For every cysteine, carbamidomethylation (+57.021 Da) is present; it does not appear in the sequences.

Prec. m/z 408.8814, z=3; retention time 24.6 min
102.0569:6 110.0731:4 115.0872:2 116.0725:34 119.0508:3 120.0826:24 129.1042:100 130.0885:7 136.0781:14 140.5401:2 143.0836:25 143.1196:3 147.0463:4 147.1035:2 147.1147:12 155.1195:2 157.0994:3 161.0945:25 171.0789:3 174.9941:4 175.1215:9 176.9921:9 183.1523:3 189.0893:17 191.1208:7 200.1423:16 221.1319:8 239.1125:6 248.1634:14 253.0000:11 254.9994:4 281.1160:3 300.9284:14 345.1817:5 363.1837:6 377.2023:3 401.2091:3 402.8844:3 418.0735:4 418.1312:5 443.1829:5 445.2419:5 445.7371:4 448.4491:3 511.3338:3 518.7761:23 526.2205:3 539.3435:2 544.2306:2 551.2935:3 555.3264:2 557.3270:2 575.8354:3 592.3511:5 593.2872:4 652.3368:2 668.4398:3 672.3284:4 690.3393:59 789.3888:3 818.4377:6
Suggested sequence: STFAKPSEETK
Probability correct: 0.99
Precursor mass error: +15.5 ppm | Matched intensity: 64% | Bonds covered: 7 of 10 | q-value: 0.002 | Species: Carnobacterium maltaromaticum
Fragment assignments: 102.06 imm. E | 116.07 y2-NH3^2+ | 120.08 imm. F | 129.10 y1-H2O | 130.09 y1-NH3 | 147.11 y1 | 161.09 a2 | 171.08 b2-H2O | 189.09 b2 | 200.14 int. AK | 248.16 y2 | 401.21 y7-NH3^2+ | 443.18 int. PSEE | 445.24 y8^2+ | 518.78 y9^2+ | 544.23 int. PSEET | 593.29 y5 | 672.33 y6-H2O | 690.34 y6 | 818.44 y7

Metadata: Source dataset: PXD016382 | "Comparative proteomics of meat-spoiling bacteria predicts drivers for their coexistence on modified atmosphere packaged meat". Recorded for this sample: material: bacterial cells; medium: meat simulation medium; time: exponential growth phase. Cleaved with trypsin. MS2 spectra: HCD, acquired on Q Exactive HF-X.